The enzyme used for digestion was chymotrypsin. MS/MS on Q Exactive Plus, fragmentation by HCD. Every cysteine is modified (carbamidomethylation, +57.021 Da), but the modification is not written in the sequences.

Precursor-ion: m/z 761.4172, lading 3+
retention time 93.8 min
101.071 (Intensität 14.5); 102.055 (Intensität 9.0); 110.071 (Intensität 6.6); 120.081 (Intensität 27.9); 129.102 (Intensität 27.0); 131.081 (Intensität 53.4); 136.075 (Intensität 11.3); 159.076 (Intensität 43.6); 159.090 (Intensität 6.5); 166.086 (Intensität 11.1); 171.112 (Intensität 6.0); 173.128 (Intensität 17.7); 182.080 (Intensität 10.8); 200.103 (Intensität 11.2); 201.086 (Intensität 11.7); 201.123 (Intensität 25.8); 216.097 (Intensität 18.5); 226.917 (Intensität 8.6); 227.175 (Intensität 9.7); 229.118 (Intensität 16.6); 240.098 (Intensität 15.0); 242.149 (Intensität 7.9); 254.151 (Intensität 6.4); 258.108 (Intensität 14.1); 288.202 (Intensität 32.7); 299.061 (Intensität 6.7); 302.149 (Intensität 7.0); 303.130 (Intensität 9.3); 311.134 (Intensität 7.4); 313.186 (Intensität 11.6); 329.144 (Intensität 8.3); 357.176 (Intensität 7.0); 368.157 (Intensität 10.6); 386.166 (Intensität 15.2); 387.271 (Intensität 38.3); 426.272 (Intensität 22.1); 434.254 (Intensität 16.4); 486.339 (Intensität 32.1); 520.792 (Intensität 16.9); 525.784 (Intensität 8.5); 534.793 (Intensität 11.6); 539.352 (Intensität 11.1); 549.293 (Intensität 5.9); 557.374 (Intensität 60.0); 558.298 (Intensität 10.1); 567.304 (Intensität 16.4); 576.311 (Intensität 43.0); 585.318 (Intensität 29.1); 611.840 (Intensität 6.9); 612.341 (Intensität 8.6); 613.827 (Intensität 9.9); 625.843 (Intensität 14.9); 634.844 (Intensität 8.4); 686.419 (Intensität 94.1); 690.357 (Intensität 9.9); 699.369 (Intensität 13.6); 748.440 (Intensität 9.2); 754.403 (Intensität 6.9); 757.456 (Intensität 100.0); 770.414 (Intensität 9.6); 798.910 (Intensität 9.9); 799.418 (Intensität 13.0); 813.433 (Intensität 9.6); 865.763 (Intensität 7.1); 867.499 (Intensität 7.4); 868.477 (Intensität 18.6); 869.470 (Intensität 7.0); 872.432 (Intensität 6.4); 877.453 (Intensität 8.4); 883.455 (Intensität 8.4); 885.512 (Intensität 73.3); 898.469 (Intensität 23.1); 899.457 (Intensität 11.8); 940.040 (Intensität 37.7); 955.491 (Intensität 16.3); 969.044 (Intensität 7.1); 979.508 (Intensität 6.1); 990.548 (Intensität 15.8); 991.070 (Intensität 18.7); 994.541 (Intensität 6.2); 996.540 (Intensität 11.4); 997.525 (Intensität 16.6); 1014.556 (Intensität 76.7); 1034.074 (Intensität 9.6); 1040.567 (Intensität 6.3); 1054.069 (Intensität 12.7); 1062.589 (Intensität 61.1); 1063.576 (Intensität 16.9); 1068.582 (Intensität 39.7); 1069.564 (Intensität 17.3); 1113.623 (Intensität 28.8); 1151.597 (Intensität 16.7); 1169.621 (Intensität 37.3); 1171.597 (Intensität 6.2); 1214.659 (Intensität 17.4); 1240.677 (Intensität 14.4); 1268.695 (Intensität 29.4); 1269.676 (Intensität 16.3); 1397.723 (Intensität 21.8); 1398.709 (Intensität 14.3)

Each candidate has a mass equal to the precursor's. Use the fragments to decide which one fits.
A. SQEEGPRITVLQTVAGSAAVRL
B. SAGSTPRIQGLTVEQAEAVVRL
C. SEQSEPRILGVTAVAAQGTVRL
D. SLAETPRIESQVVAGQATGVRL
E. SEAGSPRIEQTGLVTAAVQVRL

Option: B; peptide: SAGSTPRIQGLTVEQAEAVVRL.

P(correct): 99%
Ions assigned:
y2	288.202
y3	387.271
y4	486.339
y5	557.374
y6	686.419
y7	757.456
y8	885.512
y9	1014.556
y10	1113.623
y11	1214.659
y17^2	940.040
y18^2	990.548
y19^2	1034.074
y20^2	1062.589
b2	159.076
b3	216.097
b4	303.130
b8	770.414
b9	898.469
b10	955.491
b11	1068.582
b11^2	534.793
b12	1169.621
b12^2	585.318
b13	1268.695
b13^2	634.844
b14	1397.723
b14^2	699.369
b16^2	798.910
y8-H2O	867.499
y8-NH3	868.477
y8-H2O^2	434.254
y9-H2O	996.540
y9-NH3	997.525
y20-NH3^2	1054.069
b5-H2O	386.166
b11-H2O^2	525.784
b12-H2O	1151.597
b12-H2O^2	576.311
b13-H2O^2	625.843
b14-H2O^2	690.357
b15-H2O^2	754.403
a2	131.081
int. GL	171.112
int. TV-CO	173.128
int. QA	200.103
int. AE	201.086
int. TV	201.123
int. VE	229.118
int. EQ-H2O	240.098
int. IQ	242.149
int. EQ	258.108
int. EQA-H2O	311.134
int. EQA	329.144
int. VEQ	357.176
immonium Q	101.071
immonium E	102.055
b16^2 M+1	799.418